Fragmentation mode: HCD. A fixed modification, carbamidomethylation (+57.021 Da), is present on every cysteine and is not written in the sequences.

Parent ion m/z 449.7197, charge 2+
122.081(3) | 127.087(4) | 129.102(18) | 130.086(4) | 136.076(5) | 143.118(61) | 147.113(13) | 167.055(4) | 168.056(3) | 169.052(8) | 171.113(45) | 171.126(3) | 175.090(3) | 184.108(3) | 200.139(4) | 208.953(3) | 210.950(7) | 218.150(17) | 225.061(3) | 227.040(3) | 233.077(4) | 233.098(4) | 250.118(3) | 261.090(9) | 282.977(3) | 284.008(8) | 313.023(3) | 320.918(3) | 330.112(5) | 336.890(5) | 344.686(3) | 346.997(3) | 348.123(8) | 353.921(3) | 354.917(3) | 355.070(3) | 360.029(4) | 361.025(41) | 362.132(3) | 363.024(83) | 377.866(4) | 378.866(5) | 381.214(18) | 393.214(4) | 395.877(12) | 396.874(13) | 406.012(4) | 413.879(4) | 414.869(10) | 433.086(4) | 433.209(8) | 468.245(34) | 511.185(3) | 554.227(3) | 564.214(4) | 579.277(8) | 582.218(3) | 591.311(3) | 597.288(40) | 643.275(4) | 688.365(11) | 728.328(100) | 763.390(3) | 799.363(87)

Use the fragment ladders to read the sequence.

Neutral precursor mass: 897.425 Da, from m/z 449.7197 at charge 2+.

The y ladder begins at 19.018 (water plus a proton) and is read from the C-terminus:
y1 147.113: +128.095 = K
y2 218.150: +71.037 = A
y3 381.214: +163.064 = Y
y4 468.245: +87.031 = S
y5 597.288: +129.043 = E
y6 728.328: +131.040 = M
y7 799.363: +71.035 = A
Gap from the last y ion to MH+: 99.07 = V

VAMESYAK matches; calculated mass 897.427 Da.

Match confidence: almost certain, 99%
Annotated peaks: y6 728.328, y7 799.363, a2 143.118, b2 171.113, y5 597.288, y4 468.245, y1-H2O 129.102, y3 381.214, y2 218.150, y1 147.113, internal-ME 261.090, internal-MES 348.123, y5-H2O 579.277, internal-MES-H2O 330.112, immonium Y 136.076, y2-H2O 200.139, y1-NH3 130.086, internal-ME-CO 233.098, internal-MESY 511.185